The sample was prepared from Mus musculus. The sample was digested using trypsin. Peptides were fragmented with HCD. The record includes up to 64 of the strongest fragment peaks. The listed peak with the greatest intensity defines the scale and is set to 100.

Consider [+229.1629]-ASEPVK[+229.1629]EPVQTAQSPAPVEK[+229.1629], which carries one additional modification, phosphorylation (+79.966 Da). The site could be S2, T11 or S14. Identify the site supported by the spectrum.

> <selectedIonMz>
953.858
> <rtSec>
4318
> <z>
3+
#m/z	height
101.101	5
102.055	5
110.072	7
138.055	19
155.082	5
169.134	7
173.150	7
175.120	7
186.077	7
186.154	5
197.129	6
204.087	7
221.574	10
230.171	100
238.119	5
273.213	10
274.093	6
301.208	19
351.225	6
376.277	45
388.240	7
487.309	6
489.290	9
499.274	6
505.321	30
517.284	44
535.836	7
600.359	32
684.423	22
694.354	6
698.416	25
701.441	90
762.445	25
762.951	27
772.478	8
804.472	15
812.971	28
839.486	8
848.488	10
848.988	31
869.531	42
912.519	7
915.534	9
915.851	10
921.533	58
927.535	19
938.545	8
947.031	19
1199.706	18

So it is S14: [+229.1629]-ASEPVK[+229.1629]EPVQTAQS[+79.9663]PAPVEK[+229.1629]. Ion(s) b11++ at 812.971, b12++ at 848.488 and b13++ at 912.519: match for S14, no match for T11. Fits S14, not S2: b3+ at 517.284, b7++ at 600.359 and b11++ at 812.971.

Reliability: 0.99
Annotation: 376.277 y1+, 505.321 y2+, 701.441 y4+, 351.225 y4++, 772.478 y5+, 869.531 y6+, 301.208 b1+, 388.240 b2+, 517.284 b3+, 535.836 b6++, 1199.706 b7+, 600.359 b7++, 698.416 b9++, 762.445 b10++, 812.971 b11++, 848.488 b12++, 912.519 b13++, 487.309 y2-H2O+, 938.545 y7-H3PO4+, 499.274 b3-H2O+, 839.486 b12-H2O++, 947.031 b14-H3PO4++, 273.213 a1+, 489.290 a3+, 169.134 int. PV-CO, 197.129 int. PV, 102.055 E immonium, 230.171 tag ion, 762.951 b10++ 13C